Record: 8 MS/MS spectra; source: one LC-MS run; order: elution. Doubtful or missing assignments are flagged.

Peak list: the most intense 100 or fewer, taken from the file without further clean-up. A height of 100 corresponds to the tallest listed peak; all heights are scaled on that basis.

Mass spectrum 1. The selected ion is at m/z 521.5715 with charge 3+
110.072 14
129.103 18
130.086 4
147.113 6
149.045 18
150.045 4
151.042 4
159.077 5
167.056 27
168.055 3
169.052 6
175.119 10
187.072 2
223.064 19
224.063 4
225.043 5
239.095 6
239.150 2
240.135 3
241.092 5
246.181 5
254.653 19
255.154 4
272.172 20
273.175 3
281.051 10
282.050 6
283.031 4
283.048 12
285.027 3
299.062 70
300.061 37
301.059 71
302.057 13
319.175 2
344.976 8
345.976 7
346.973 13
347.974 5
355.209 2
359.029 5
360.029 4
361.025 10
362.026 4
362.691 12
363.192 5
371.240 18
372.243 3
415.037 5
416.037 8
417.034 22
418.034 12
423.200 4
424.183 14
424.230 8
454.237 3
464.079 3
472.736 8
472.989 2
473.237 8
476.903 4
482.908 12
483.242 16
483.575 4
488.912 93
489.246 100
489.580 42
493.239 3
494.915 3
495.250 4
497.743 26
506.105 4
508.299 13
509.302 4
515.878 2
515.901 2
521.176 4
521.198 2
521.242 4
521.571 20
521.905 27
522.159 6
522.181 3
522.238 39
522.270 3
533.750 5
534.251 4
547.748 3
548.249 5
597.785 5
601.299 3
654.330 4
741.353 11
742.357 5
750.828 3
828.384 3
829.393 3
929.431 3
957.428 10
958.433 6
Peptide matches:
1. GTLRES(+79.97)DSEHVPR | fairly high, 95%
Peak assignments: 110.07 H immonium, 159.08 b2, 175.12 y1, 254.65 y4^2, 255.15 y4^2 isotope, 272.17 y2, 273.18 y2 isotope, 319.18 y5^2, 362.69 y6^2, 363.19 y6^2 isotope, 371.24 y3, 372.24 y3 isotope, 488.91 parent-H3PO4^3, 489.25 parent-H3PO4^3 isotope, 489.58 parent-H3PO4^3 2nd isotope, 508.30 y4, 509.30 y4 isotope, 515.90 parent-NH3^3, 521.57 parent^3, 521.91 parent^3 isotope, 522.24 parent^3 2nd isotope, 547.75 b10-H3PO4^2, 741.35 b7-H3PO4, 742.36 b7-H3PO4 isotope, 828.38 b8-H3PO4, 829.39 b8-H3PO4 isotope, 957.43 b9-H3PO4, 958.43 b9-H3PO4 isotope

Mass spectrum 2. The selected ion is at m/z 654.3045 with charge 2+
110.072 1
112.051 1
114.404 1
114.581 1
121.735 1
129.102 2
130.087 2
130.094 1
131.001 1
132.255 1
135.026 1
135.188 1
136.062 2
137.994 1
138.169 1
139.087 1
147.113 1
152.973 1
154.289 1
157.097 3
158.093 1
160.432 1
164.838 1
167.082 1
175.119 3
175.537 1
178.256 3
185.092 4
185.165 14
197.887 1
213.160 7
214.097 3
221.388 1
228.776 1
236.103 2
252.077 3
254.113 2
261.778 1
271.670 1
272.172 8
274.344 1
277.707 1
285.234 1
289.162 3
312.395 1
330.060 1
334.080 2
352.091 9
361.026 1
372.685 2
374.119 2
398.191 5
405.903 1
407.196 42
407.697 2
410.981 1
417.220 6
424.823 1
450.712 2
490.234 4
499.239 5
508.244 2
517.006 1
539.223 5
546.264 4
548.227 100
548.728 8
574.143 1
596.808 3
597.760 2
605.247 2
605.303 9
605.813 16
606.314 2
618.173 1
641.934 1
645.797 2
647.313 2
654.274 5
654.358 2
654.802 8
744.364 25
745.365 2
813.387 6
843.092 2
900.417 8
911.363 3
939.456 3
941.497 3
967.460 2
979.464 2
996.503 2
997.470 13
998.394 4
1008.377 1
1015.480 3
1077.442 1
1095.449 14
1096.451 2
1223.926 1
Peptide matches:
1. IVPSS(+79.97)PTEQGGR | high, 99%
Peak assignments: 157.10 int. PS-CO, 158.09 y1-NH3, 167.08 int. PS-H2O, 175.12 y1, 185.09 int. PS, 185.17 a2, 213.16 b2, 289.16 y3, 334.08 int. PSS(+79.97)-H2O, 352.09 int. PSS(+79.97), 372.69 y7^2, 407.20 y8-H3PO4^2, 407.70 y8-H3PO4^2 isotope, 417.22 y4, 450.71 y9-H3PO4^2, 499.24 y10-H3PO4^2, 539.22 y10-H2O^2, 546.26 y5, 548.23 y10^2, 548.73 y10^2 isotope, 597.76 y11^2, 645.80 parent-NH3^2, 647.31 y6, 744.36 y7, 745.37 y7 isotope, 813.39 y8-H3PO4, 900.42 y9-H3PO4, 911.36 y8, 997.47 y10-H3PO4, 998.39 y9, 1077.44 y10-H2O, 1095.45 y10, 1096.45 y10 isotope

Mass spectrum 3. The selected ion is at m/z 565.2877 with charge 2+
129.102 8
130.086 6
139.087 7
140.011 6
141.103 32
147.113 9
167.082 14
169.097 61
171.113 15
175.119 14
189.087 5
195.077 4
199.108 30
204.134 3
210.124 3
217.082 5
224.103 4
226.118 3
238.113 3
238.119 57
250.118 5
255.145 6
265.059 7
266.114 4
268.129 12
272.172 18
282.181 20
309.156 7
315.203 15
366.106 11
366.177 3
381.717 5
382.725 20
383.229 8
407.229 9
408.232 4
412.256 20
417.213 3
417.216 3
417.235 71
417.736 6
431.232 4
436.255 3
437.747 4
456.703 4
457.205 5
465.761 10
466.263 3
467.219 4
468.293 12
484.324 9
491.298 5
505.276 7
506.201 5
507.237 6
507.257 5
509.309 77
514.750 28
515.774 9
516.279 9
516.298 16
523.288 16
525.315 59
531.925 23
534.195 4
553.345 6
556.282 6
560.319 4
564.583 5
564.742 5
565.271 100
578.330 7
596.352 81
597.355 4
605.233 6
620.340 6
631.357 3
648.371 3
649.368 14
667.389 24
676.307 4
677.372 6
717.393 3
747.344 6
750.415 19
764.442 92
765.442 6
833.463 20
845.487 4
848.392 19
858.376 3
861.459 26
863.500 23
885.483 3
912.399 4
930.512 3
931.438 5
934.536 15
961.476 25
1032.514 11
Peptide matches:
1. PALTAS(+79.97)PPPAK | high, 99%
Peak assignments: 129.10 y1-H2O, 130.09 y1-NH3, 141.10 a2, 147.11 y1, 169.10 b2, 282.18 b3, 315.20 y3, 412.26 y4, 436.26 b5-H2O, 509.31 y5, 516.30 parent-H3PO4^2, 523.29 b6-H3PO4, 556.28 parent-H2O^2, 578.33 y6-H3PO4, 620.34 b7-H3PO4, 649.37 y7-H3PO4, 676.31 y6, 717.39 b8-H3PO4, 747.34 y7, 750.42 y8-H3PO4, 848.39 y8, 863.50 y9-H3PO4, 885.48 b10-H3PO4, 934.54 y10-H3PO4, 961.48 y9, 1032.51 y10

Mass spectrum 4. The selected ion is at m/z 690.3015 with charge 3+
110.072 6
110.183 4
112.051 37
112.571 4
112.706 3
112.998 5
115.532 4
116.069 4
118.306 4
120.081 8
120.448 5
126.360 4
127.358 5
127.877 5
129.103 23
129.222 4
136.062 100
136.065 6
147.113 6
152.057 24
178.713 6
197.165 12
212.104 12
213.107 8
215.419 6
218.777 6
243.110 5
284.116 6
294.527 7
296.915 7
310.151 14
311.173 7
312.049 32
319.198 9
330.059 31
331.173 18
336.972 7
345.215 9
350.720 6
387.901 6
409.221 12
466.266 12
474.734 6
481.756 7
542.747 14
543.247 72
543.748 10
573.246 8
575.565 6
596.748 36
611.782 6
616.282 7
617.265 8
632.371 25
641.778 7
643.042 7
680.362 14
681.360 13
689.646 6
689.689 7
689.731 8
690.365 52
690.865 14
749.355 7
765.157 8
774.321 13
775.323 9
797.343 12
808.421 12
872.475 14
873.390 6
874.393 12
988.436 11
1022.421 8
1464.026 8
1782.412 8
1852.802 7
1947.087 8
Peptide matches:
1. ATHVPENS(+79.97)DTEQDVFTAK | low, 50%
2. ATHVPENSDT(+79.97)EQDVFTAK | low, 40%
Peak assignments (first sequence): 110.07 H immonium, 120.08 F immonium, 129.10 y1-H2O, 147.11 y1, 310.15 b3, 319.20 y3, 409.22 b4, 466.27 y4, 611.78 y11-H3PO4^2, 680.36 y6, 749.36 b7, 808.42 y7

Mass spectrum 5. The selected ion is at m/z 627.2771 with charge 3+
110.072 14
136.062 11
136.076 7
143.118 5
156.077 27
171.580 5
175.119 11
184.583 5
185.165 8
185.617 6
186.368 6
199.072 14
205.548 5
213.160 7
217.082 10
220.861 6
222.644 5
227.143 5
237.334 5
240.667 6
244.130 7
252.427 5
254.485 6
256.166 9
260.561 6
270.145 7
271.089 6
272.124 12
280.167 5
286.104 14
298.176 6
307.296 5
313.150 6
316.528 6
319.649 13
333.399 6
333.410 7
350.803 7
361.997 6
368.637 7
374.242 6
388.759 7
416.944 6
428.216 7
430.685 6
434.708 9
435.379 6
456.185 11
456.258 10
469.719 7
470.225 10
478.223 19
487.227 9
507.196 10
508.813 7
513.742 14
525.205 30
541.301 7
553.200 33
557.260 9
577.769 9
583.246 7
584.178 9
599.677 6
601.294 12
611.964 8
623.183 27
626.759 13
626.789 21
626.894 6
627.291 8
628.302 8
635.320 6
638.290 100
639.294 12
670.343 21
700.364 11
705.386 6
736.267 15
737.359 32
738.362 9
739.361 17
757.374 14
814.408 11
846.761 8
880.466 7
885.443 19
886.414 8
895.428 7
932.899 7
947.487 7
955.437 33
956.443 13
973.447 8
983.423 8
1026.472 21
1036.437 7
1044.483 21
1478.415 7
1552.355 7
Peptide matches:
1. LPATSAESESAVIS(+79.97)NGEH isolated at M+1 | high, 98%
Peak assignments: 110.07 H immonium, 156.08 y1, 185.17 int. VI-CO, 199.07 int. ES-H2O, 213.16 int. VI, 217.08 int. ES, 270.15 int. PAT, 319.65 y6-H3PO4^2, 368.64 y6^2, 428.22 int. PATSA, 456.19 y4, 525.21 y5-H3PO4, 541.30 b6, 557.26 int. PATSAE, 623.18 y5, 638.29 y6-H3PO4, 639.29 y6-H3PO4 isotope, 670.34 b7, 736.27 y6, 737.36 y7-H3PO4, 738.36 y7-H3PO4 isotope, 739.36 b8-H2O, 757.37 b8, 886.41 b9, 895.43 y9-H3PO4, 955.44 b10-H2O, 956.44 b10-H2O isotope, 973.45 b10, 1026.47 b11-H2O, 1044.48 b11

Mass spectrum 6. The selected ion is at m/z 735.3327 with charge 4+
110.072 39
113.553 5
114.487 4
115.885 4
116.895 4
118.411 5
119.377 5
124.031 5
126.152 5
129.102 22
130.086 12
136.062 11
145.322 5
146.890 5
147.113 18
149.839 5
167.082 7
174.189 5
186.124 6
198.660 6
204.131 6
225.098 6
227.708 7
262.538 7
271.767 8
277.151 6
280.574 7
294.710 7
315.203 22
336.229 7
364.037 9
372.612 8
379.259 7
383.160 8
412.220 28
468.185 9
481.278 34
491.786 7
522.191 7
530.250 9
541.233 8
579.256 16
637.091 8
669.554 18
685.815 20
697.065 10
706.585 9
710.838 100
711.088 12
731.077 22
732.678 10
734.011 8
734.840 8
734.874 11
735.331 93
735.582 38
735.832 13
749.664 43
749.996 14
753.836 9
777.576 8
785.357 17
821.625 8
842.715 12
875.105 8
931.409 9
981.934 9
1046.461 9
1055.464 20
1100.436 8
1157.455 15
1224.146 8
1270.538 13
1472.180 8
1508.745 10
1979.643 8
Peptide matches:
1. TNDHSLDEGMGLVHSNTATEHIPS(+79.97)PAK | fairly high, 90%
Peak assignments: 110.07 H immonium, 129.10 y1-H2O, 130.09 y1-NH3, 147.11 y1, 225.10 int. HS, 315.20 y3, 383.16 b7-H2O^2, 468.19 b4, 481.28 y5-H3PO4, 530.25 y9^2, 579.26 y5, 710.84 parent-H3PO4^4, 711.09 parent-H3PO4^4 isotope, 731.08 parent-NH3^4, 735.33 parent^4, 735.58 parent^4 isotope, 735.83 parent^4 2nd isotope, 749.66 b21^3, 750.00 b21^3 isotope, 753.84 b14^2, 785.36 y14^2, 931.41 b26^3, 981.93 b19-H2O^2, 1046.46 b20-H2O^2, 1055.46 b20^2, 1100.44 b10, 1157.46 b11, 1270.54 b12

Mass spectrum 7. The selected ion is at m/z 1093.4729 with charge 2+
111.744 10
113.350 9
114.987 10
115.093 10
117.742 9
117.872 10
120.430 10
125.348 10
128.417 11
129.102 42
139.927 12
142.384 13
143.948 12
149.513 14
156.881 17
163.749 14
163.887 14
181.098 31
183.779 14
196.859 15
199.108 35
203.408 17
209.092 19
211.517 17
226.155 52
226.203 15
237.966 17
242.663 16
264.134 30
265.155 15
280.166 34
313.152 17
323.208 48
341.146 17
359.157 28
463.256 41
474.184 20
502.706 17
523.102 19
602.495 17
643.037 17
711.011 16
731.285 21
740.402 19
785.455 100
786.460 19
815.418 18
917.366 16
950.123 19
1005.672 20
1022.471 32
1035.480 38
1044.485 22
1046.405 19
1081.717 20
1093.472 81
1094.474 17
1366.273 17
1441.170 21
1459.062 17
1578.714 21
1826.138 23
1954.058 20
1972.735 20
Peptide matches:
1. DKDDQEWESTS(+79.97)PPKPTVF | low, 60%
2. DKDDQEWES(+79.97)TSPPKPTVF | very low, 20%
3. DKDDQEWEST(+79.97)SPPKPTVF | very low, 10%
Peak assignments (first sequence): 265.16 y2, 323.21 int. PPK, 341.15 b3-H2O, 359.16 b3, 463.26 y4, 474.18 b4, 731.29 b6, 785.46 y7, 786.46 y7 isotope, 917.37 b7, 1044.49 parent-H3PO4^2, 1046.41 b8, 1093.47 parent^2

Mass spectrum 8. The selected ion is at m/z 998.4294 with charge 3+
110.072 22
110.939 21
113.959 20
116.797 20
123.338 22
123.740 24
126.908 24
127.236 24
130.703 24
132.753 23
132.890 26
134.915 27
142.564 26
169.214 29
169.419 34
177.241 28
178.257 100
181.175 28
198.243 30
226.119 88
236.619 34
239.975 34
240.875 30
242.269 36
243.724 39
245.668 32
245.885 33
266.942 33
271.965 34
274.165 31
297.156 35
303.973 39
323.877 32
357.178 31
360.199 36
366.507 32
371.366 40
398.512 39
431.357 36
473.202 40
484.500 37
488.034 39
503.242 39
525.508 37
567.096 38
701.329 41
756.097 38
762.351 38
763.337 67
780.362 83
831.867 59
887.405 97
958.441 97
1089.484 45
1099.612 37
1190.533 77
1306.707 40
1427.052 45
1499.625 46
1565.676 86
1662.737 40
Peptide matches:
1. QSHPTSAAPQASS(+79.97)PPDYTMAWAEYYR isolated at M+1 | medium, 80%
2. QSHPTSAAPQAS(+79.97)SPPDYTMAWAEYYR isolated at M+1 | very low, 10%
Peak assignments (first sequence): 110.07 H immonium, 297.16 int. APQ, 357.18 int. PTSA, 473.20 int. PPDY, 503.24 b10^2, 701.33 y5, 762.35 b8-H2O, 763.34 b8-NH3, 780.36 b8, 831.87 y13^2, 887.41 y6, 958.44 y7, 1089.48 y8, 1190.53 y9, 1565.68 y12, 1662.74 y13

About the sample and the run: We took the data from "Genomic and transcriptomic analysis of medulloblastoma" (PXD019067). Taxon: Mus musculus. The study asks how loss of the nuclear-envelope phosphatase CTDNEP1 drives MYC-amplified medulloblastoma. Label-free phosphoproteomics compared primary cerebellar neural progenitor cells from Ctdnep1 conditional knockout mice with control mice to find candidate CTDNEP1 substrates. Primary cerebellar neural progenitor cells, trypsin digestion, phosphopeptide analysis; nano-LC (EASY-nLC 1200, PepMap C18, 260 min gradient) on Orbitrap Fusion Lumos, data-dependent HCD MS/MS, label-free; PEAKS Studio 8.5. Sample details: material: cerebellar neural progenitor cells (primary culture); extract: phosphopeptides. Proteolysis was carried out with trypsin.